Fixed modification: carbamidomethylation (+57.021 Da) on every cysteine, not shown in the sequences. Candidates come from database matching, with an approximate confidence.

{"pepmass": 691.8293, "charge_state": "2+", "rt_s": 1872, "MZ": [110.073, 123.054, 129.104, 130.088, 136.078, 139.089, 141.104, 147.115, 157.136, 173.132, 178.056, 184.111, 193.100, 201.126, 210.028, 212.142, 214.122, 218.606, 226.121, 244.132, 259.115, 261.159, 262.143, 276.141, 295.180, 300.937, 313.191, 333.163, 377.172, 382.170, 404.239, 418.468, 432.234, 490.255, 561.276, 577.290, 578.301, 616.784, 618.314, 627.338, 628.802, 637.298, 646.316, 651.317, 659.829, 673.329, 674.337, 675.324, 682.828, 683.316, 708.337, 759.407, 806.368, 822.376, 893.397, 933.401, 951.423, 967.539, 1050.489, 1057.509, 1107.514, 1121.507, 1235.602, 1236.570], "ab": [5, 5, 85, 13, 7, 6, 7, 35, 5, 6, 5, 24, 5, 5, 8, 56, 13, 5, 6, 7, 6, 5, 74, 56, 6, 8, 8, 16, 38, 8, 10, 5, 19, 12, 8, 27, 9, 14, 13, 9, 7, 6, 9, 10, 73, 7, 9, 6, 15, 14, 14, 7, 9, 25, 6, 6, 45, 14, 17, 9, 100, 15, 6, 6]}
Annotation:
* 147.115 = y1 +K
* 262.143 = y2 +D
* 377.172 = y3 +D
* 490.255 = y4 +I
* 577.290 = y5 +S
* 708.337 = y6 +M
* 822.376 = y7 +N
* 951.423 = y8 +E
* 1050.489 = y9 +V
* 1107.514 = y10 +G
* 1235.602 = y11 +K
* 618.314 = y11++
* 276.141 = b2 +M(+15.99)K
* 333.163 = b3 +G
* 432.234 = b4 +V
* 561.276 = b5 +E
* 675.324 = b6 +N
* 806.368 = b7 +M
* 893.397 = b8 +S
* 1121.507 = b10 +ID
* 129.104 = y1-H2O
* 130.088 = y1-NH3
* 244.132 = y2-H2O
* 933.401 = y8-H2O
* 212.142 = b2-CH4SO
* 259.115 = b2-NH3
* 1057.509 = b10-CH4SO
* 404.239 = a4
* 659.829 = p-CH4SO++
* 682.828 = p-H2O++
* 683.316 = p-NH3++
* 173.132 = internal-SI-CO
* 201.126 = internal-SI
Putative peptide: M(+15.99)KGVENMSIDDK (0.99)
PTMs: oxidation on M1
Chemical formula: C55H95N15O22S2
Theoretical neutral mass: 1381.6218 Da
Precursor error: +16.1 ppm
Explained intensity: 77%
Protein match: Signal recognition particle protein (ffh, A0A1D2K7G6)
Protein's organism: Brochothrix thermosphacta
Measured neutral mass: 1381.644 Da
Residues whose order the peaks leave open: none

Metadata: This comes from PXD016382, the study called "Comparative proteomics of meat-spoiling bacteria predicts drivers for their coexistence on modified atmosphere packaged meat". Sample conditions: material: bacterial cells; medium: meat simulation medium; time: exponential growth phase. Digestion: trypsin. Recorded with HCD fragmentation (instrument: Q Exactive HF-X).